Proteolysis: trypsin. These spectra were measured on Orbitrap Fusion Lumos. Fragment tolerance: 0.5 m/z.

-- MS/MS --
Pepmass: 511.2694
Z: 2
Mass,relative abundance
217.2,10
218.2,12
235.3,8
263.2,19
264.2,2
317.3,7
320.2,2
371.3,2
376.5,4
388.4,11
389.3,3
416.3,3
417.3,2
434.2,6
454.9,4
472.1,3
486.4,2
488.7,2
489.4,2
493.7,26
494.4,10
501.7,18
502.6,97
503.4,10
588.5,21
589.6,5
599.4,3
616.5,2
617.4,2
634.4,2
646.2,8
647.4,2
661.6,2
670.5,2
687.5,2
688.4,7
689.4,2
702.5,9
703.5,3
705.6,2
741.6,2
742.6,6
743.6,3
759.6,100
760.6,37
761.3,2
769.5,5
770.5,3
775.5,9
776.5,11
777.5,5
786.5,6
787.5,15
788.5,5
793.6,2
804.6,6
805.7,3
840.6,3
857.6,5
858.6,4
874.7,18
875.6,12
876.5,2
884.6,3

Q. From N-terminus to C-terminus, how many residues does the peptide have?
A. Its length is 10 residues.

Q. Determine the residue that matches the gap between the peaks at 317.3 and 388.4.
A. The step is 71.1; alanine (A) has residue mass 71.0 and matches it.

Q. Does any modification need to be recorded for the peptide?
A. No modifications to list.

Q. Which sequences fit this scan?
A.
1) FDGNSLAVAK (very high)

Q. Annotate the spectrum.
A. 759.6: y8, 502.6: precursor-H2O^2, 760.6: y8 M+1, 588.5: y6, 263.2: b2, 874.7: y9, 787.5: b8-NH3, 218.2: y2, 875.6: b9, 388.4: y4, 776.5: a8, 702.5: y7, 235.3: a2, 317.3: y3, 688.4: b7-NH3, 804.6: b8, 434.2: b4, 742.6: y8-NH3, 786.5: b8-H2O, 589.6: y6 M+1, 788.5: b8-NH3 M+1, 416.3: b4-H2O, 743.6: y8-NH3 M+1, 389.3: y4 M+1, 703.5: y7 M+1, 805.7: b8 M+1, 617.4: b6-NH3, 876.5: b9 M+1, 320.2: b3, 741.6: y8-H2O, 705.6: b7, 687.5: b7-H2O, 689.4: b7-NH3 M+1, 634.4: b6